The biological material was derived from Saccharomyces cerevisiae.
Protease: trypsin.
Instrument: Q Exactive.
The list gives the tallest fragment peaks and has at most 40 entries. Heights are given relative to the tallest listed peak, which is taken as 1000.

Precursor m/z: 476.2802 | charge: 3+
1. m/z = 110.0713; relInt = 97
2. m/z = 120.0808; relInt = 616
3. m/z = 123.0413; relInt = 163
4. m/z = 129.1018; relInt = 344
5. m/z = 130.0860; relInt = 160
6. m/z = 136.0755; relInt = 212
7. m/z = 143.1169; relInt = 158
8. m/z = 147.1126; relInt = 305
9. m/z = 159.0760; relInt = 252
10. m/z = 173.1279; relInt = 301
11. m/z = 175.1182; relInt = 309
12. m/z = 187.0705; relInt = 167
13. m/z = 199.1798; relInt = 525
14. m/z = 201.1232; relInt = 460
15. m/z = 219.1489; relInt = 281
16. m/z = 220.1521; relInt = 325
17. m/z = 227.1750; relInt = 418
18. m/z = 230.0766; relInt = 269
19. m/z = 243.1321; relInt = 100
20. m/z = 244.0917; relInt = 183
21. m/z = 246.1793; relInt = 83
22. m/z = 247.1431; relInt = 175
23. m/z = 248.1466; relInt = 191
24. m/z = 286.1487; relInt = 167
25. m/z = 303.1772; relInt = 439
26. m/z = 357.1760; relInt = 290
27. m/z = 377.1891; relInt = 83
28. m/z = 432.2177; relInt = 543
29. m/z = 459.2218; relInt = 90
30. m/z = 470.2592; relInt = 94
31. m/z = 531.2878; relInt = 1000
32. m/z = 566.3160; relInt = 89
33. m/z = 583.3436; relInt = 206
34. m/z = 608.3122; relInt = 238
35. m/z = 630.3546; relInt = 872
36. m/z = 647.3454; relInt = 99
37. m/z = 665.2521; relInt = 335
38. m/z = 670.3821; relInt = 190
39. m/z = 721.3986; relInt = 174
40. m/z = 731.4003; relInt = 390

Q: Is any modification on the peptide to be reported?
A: No modifications to list.

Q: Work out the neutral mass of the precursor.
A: Neutral mass: 1425.819 Da; formula: (m/z − 1.00728) × 3.

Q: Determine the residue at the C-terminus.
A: Arginine, i.e. R.

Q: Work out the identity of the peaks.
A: 175.1182 is y(1) +R, 303.1772 is y(2) +Q, 432.2177 is y(3) +E, 531.2878 is y(4) +V, 630.3546 is y(5) +V, 731.4003 is y(6) +T, 227.1750 is b(2) +LL, 583.3436 is b(5) +IEN, 286.1487 is y(2)-NH3, 566.3160 is b(5)-NH3, 199.1798 is a(2), 173.1279 is internal TV-CO, 201.1232 is internal TV, 243.1321 is internal IE, 244.0917 is internal EN, 357.1760 is internal IEN, 470.2592 is internal LIEN

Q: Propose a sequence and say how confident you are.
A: LLIENITVVEQR
Probability: 99%
Other possibilities: none

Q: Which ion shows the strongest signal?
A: Identity of m/z 531.2878: y(4) - the last 4 residues (VEQR), charge 1+.

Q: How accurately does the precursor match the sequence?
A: The expected m/z is 476.2803, making the error -0.3 ppm.

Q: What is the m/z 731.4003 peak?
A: It is y(6) at m/z 731.4003: the last 6 residues (TVVEQR), charge 1+.